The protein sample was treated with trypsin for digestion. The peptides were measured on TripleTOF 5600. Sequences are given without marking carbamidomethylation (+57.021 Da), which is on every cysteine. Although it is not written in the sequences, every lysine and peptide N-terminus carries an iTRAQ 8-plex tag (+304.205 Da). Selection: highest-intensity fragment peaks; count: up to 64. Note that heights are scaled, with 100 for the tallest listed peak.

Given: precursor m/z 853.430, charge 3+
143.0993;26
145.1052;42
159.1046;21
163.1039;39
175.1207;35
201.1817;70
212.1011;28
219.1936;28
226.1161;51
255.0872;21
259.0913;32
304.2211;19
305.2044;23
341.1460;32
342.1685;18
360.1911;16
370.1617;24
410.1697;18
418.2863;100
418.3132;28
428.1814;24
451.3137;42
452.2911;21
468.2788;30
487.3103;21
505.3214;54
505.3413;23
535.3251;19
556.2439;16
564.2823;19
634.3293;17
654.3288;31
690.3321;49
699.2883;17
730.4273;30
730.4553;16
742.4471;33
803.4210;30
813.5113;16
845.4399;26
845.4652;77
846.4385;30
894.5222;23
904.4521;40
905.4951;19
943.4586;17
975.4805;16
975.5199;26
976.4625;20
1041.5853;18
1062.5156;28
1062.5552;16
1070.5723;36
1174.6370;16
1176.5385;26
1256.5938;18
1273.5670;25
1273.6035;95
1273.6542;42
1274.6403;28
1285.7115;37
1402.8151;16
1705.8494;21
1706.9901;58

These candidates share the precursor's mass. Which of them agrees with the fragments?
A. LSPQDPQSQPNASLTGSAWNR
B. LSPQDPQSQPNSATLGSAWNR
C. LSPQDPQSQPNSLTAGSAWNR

The answer is B. Matched b and y ions stand at 9 for A, 11 for B and 9 for C.

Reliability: 0.99
Fragment assignments: b1+ = 418.2863, y12+ = 1273.6035, b5+ = 845.4652, b2+ = 505.3214, y6+ = 690.3321, y8+ = 904.4521, b7+ = 1070.5723, y1+ = 175.1207, int. PQD = 341.1460, y7+ = 803.4210, b4+ = 730.4273, y10+ = 1062.5156, y9+ = 975.5199, b2-H2O+ = 487.3103, y12-NH3+ = 1256.5938